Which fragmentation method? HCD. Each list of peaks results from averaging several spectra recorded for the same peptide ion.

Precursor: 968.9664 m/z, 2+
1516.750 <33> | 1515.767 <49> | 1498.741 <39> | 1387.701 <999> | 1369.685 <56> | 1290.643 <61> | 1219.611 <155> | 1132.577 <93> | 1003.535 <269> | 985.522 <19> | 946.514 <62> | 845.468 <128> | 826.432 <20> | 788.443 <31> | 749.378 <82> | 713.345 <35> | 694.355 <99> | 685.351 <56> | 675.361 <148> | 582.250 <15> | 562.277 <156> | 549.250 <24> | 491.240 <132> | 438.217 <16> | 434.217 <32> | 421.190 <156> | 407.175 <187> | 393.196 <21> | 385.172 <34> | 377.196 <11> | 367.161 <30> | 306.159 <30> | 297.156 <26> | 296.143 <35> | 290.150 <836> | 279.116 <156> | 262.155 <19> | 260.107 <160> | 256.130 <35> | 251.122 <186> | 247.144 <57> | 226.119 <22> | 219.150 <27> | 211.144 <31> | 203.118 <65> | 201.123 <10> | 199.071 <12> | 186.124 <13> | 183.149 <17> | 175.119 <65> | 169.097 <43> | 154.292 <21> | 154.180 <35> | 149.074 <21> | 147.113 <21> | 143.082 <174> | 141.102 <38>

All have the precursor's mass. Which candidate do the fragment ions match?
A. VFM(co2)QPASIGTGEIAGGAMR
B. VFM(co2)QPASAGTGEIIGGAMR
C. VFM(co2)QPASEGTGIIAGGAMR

VFM(co2)QPASEGTGIIAGGAMR (C).

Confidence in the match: secure, 99%
Explained peaks:
  141.102 PA-CO internal
  169.097 PA internal
  175.119 y1
  219.150 a2
  226.119 QP internal
  247.144 b2
  256.130 PAS internal
  260.107 GAM internal
  297.156 QPA internal
  306.159 y2
  377.196 y3
  385.172 PASE internal
  434.217 y4
  491.240 y5
  562.277 y6
  675.361 y7
  685.351 y15-H2O(2+)
  694.355 y15(2+)
  749.378 y16-H2O(2+)
  788.443 y8
  845.468 y9
  946.514 y10
  985.522 y11-H2O
  1003.535 y11
  1132.577 y12
  1219.611 y13
  1290.643 y14
  1369.685 y15-H2O
  1387.701 y15
  1498.741 y16-NH3
  1515.767 y16
  1516.750 y16 M+1